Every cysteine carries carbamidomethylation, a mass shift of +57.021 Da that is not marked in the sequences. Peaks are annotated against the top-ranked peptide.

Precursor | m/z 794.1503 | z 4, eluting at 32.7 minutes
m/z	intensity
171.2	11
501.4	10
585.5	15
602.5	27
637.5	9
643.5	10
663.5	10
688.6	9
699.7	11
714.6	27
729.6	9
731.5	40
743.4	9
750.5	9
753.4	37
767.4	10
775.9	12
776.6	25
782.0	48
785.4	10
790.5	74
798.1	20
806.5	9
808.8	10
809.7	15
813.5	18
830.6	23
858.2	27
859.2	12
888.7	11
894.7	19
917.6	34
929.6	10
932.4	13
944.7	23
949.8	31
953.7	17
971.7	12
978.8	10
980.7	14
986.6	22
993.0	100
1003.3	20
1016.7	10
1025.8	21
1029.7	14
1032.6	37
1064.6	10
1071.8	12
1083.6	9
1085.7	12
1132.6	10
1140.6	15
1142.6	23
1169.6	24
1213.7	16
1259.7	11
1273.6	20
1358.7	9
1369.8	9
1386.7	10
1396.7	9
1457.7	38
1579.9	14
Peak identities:
171.2 a2
501.4 y5
585.5 y11(2+) or y6-NH3
602.5 y6
637.5 b11(2+)
729.6 b13(2+)
731.5 y7
753.4 b20(3+)
790.5 y15(2+)
798.1 b14(2+)
813.5 y8-NH3
830.6 y8
858.2 b23(3+)
894.7 y17(2+)
917.6 y9
944.7 b17-H2O(2+)
949.8 y26(3+)
953.7 b17(2+)
1003.3 b18(2+)
1016.7 y19(2+)
1025.8 y28(3+)
1032.6 y10
1071.8 b19(2+)
1142.6 b10
1169.6 y11
1273.6 b11
1369.8 y13
1386.7 b12
1457.7 b13
1579.9 y15
Best hit: VVEGQGRWDDMIAHPLTVHDSVETGGIVR
Chance of being right: 99%
Modified residues: none
Matched intensity: 56%
Bonds covered: 16 of 28
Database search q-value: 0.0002

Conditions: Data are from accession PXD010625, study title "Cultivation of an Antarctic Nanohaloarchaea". The sample: run type: fraction series; organism: Candidatus Nanohaloarchaeum antarcticus with Halorubrum lacusprofundi (enrichment co-culture); material: cells (whole cell protein extract); extract: SDS-PAGE gel slice, in-gel trypsin digest; fraction: gel slice 52-95 kDa. Protein digestion was performed with trypsin. Instrument: Orbitrap Fusion Lumos. MS2 resolution: low (0.5 m/z tolerance).